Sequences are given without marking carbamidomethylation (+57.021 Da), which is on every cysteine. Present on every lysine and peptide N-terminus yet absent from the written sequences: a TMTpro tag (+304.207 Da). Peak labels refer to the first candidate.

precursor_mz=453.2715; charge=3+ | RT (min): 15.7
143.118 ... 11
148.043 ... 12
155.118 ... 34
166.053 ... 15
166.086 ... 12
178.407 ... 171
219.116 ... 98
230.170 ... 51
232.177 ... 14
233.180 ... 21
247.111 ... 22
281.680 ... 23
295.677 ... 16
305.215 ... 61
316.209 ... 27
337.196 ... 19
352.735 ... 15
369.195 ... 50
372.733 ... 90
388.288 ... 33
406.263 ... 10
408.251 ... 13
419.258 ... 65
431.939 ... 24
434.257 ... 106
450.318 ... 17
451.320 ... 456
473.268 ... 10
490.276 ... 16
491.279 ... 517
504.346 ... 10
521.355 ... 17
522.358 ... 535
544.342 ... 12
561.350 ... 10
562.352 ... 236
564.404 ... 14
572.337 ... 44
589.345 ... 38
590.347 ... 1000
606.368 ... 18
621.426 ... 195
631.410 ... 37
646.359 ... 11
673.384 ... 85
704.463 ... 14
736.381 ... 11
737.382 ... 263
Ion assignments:
- 451.320: y1 +K
- 522.358: y2 +A
- 621.426: y3 +V
- 434.257: b1 +E
- 491.279: b2 +G
- 590.347: b3 +V
- 737.382: b4 +M(+15.99)
- 504.346: y2-H2O
- 704.463: y4-CH4SO
- 473.268: b2-H2O
- 572.337: b3-H2O
- 673.384: b4-CH4SO
- 406.263: a1
- 562.352: a3
- 431.939: precursor-CH4SO^3
- 219.116: internal VM(+15.99)-CO
- 247.111: internal VM(+15.99)
- 305.215: whole tag
Plausible peptides: {"EGVM(+15.99)VAK": 0.99}
PTMs: oxidation on M4 | Molecular formula: C47[13C]14H106N10[15N]4O17S | Theoretical neutral mass: 1356.7932 Da | Matched intensity: 81% | Bond coverage: 6 of 6 | Neutral mass: 1356.793 Da | Residues the ladder does not order: none

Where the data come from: The sample analysed here came from Homo sapiens. Sample conditions: strain: HCT116; material: cell lysate; extract: soluble fraction after 48-58 °C heat gradient; multiplexed treatments: water control, O-acetyl-ADP-ribose, ADP-ribose, nicotinamide, NAD, AMP (1 mM each). Proteins were proteolysed with trypsin. Spectra were recorded on Orbitrap Fusion Lumos using HCD fragmentation.